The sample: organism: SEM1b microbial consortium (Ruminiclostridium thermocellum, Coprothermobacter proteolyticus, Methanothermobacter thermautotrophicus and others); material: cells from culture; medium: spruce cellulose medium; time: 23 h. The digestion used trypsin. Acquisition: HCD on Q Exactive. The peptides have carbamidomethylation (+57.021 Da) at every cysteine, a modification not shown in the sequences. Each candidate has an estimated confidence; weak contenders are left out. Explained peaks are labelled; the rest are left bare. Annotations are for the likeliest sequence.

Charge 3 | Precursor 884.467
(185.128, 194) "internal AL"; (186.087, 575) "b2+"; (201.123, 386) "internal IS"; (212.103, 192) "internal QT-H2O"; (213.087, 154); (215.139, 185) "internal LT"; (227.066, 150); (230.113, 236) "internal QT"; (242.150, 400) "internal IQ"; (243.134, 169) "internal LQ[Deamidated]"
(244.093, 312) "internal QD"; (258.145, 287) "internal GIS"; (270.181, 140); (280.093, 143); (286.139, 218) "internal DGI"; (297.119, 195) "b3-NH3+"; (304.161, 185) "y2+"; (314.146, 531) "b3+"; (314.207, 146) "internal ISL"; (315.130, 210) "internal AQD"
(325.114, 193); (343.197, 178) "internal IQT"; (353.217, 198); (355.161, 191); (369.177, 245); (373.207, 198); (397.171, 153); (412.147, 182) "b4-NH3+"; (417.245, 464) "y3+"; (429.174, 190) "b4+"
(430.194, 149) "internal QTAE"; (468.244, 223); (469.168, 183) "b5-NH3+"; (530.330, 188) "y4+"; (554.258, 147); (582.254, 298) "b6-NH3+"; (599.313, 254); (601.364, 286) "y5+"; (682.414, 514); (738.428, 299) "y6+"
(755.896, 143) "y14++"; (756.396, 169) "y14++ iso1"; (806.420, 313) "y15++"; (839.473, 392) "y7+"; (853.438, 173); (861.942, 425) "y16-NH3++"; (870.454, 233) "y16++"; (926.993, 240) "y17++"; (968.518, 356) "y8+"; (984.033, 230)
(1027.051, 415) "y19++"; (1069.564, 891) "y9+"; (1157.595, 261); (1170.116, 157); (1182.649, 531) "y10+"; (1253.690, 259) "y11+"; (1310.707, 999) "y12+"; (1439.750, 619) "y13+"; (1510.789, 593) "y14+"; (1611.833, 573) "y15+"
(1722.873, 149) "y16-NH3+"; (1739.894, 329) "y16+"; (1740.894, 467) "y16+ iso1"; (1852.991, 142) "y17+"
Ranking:
#1 NAQDGISLIQTAEGALTETHAILQ[Deamidated]R (confidence 90%)
Mods: deamidation on Q24
Monoisotopic mass: 2650.3562 Da
Matched intensity: 80%